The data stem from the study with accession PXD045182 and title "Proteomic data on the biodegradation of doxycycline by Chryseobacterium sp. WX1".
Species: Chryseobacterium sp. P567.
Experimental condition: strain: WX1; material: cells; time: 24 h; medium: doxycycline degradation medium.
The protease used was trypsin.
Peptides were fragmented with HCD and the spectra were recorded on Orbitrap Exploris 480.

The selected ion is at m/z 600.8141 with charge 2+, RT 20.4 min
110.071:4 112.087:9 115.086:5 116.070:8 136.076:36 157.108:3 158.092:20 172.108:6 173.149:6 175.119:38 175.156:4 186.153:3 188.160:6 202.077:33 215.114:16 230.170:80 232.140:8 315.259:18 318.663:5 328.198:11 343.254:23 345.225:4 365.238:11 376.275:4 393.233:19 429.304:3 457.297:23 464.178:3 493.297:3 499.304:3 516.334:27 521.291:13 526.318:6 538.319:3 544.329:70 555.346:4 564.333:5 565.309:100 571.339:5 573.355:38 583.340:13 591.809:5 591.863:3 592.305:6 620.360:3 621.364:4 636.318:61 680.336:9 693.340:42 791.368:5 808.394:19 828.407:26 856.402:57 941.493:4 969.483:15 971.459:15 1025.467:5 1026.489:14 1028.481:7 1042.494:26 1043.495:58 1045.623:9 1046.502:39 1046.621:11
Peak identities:
y1	175.119
y2	232.140
y3	345.225
y5	565.309
y6	680.336
y7	808.394
b1	393.233
b2	521.291
b3	636.318
b4	693.340
b5	856.402
b6	969.483
y1-H2O	157.108
y1-NH3	158.092
y2-NH3	215.114
y3-NH3	328.198
y7-NH3	791.368
a1	365.238
a2	493.297
a5	828.407
a6	941.493
precursor-H2O++	591.809
precursor-NH3++	592.305
internal QN[Deamidated]GY	464.178
imm(R-NH3)	112.087
imm(Y)	136.076
cleaved tag	230.170
Top hit: [TMT6plex]-YQN[Deamidated]GYLGR
Certainty: very high, 99%
Modified residues: a TMT 6/10/11-plex tag on the N-terminus and deamidation on N3
Formula: C51[13C]4H82N13[15N]O16
Bond coverage: 7 of 7